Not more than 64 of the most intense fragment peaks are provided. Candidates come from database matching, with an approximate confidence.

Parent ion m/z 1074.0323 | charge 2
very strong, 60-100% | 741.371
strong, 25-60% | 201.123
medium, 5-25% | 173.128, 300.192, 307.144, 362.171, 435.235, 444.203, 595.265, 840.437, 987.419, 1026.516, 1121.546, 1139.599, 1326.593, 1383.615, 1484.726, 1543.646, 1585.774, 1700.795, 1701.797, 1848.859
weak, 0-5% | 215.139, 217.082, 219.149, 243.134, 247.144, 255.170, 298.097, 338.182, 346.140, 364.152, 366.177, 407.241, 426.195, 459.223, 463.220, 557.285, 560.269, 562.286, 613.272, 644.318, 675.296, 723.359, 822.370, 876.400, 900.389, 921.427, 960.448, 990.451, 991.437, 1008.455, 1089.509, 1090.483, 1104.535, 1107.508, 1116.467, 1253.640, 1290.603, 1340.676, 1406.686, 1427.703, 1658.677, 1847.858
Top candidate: TVVFDTGSSNLWVPSIHC(cam)K (99%)
Elemental formula: C96H147N25O29S | Explained intensity: 83% | Backbone bonds with an ion: 16 of 18 | Protein match: Cathepsin D (CTSD, P07339) | Precursor neutral mass: 2146.050 Da | Stretches of unproven order: T1-V2, C18-K19
Marked peaks:
307.144  y2
444.203  y3
557.285  y4
644.318  y5
741.371  y6
840.437  y7
1026.516  y8
1139.599  y9
1253.640  y10
1340.676  y11
1427.703  y12
1484.726  y13
1585.774  y14
1700.795  y15
1847.858  y16
201.123  b2
300.192  b3
562.286  b5
1008.455  b10
1121.546  b11
1406.686  b13
723.359  y6-H2O
876.400  b9-H2O
990.451  b10-H2O
991.437  b10-NH3
1290.603  b12-NH3
173.128  a2
217.082  internal-DT
219.149  internal-VF-CO
247.144  internal-VF
298.097  internal-HC(cam)
338.182  internal-SIH
346.140  internal-FDT-H2O
362.171  internal-VFD
364.152  internal-FDT
435.235  internal-PSIH
463.220  internal-VFDT
595.265  internal-PSIHC(cam)
1701.797  y15 M+1
1848.859  y16 M+1

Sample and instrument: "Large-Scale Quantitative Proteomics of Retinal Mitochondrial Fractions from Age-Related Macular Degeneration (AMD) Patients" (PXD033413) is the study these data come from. Sample origin: Homo sapiens. Sample details: material: retinal pigment epithelium, organelle-enriched fraction; clinical group: no AMD (Minnesota Grading System stage 1). The digesting enzyme was trypsin. The peptides were measured on Orbitrap Fusion Lumos.